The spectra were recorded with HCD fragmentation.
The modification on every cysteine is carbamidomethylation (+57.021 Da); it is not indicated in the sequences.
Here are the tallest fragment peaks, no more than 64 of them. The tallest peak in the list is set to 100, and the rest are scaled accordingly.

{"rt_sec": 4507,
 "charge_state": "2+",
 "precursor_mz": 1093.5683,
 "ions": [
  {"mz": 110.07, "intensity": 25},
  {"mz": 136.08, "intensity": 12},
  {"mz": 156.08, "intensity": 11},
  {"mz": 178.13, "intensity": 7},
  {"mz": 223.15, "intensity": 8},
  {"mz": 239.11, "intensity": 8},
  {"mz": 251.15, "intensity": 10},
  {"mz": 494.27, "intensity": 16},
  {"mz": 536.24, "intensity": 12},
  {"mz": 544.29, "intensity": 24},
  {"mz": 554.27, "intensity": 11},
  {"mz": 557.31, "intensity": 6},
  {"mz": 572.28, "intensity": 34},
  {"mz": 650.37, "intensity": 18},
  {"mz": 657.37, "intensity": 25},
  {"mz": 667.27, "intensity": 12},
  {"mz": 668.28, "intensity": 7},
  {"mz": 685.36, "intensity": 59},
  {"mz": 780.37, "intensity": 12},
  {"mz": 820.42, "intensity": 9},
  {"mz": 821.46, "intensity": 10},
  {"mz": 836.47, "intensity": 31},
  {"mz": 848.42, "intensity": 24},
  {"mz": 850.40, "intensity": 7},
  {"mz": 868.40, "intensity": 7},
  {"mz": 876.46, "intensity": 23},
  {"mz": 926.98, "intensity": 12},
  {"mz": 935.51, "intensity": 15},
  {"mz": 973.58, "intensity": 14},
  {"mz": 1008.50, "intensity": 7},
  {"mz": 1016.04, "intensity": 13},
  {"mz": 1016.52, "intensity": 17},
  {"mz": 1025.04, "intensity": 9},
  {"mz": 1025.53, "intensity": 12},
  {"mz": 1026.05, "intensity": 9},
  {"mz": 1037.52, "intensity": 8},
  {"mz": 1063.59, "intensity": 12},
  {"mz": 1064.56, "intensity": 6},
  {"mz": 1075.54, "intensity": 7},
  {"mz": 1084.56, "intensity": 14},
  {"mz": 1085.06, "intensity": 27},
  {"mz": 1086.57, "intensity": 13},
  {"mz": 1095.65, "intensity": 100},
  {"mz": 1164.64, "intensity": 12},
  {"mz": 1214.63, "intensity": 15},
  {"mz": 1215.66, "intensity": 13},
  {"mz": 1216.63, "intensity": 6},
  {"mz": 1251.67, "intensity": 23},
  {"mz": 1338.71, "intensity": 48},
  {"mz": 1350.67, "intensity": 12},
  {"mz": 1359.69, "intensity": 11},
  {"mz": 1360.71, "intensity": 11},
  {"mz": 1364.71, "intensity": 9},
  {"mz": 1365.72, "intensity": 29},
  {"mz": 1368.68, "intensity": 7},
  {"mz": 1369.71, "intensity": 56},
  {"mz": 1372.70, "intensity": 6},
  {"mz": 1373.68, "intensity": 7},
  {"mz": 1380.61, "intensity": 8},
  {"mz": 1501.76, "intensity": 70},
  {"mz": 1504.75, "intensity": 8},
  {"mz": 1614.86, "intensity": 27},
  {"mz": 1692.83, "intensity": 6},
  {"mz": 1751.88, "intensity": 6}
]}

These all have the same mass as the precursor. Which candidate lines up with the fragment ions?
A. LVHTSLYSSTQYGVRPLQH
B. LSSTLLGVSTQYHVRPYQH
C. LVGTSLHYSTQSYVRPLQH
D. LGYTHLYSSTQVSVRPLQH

Choose D, LGYTHLYSSTQVSVRPLQH.

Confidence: firm, 99%
Peaks accounted for:
1501.76: y13
685.36: b6
1338.71: y12
572.28: b5
836.47: y7
1085.06: precursor-NH3²⁺
1614.86: y14
110.07: imm(H)
657.37: a6
544.29: a5
848.42: b7
876.46: y15²⁺
1251.67: y11
650.37: y5
494.27: y4
1084.56: precursor-H2O²⁺
1016.04: b18²⁺
1063.59: y9
1350.67: b12
926.98: y16²⁺
136.08: imm(Y)
1164.64: y10
554.27: b5-H2O
156.08: y1
251.15: HL internal
239.11: TH internal
223.15: HL-CO internal
1008.50: y17²⁺